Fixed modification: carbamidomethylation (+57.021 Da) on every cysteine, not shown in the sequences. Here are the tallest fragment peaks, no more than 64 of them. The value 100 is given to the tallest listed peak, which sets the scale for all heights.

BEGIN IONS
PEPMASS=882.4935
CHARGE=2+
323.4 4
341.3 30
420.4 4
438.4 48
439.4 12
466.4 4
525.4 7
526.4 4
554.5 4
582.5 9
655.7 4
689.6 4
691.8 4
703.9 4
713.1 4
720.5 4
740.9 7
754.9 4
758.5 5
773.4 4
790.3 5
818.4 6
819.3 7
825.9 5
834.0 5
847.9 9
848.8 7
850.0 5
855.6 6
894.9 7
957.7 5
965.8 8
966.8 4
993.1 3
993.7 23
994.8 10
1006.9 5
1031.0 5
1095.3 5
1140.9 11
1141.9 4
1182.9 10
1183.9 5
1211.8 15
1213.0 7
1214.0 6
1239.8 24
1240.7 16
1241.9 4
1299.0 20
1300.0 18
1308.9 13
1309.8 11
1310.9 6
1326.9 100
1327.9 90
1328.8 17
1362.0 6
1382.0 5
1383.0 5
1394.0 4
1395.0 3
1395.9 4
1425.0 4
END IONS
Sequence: [Formyl]-QVAVRPQSVFVSPPPK
Match confidence: 0.80
Precursor neutral mass: 1762.972 Da
Marked peaks:
1326.9: b12
1327.9: b12 isotope
438.4: y4
341.3: y3
1239.8: b11
993.7: b9
1240.7: b11 isotope
1211.8: a11
1308.9: b12-H2O
439.4: y4 isotope
1140.9: b10
1182.9: y11
994.8: b9 isotope
582.5: b5
965.8: a9
525.4: y5
1183.9: y11 isotope
957.7: y9
323.4: y3-H2O
420.4: y4-H2O
1141.9: b10 isotope
554.5: a5
1395.9: a13

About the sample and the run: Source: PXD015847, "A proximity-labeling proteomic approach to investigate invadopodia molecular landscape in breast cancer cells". The sample under study is from Homo sapiens. The digest was prepared with trypsin. Measurements were performed with LTQ Orbitrap Velos as the instrument. Fragment tolerance: 0.5 m/z.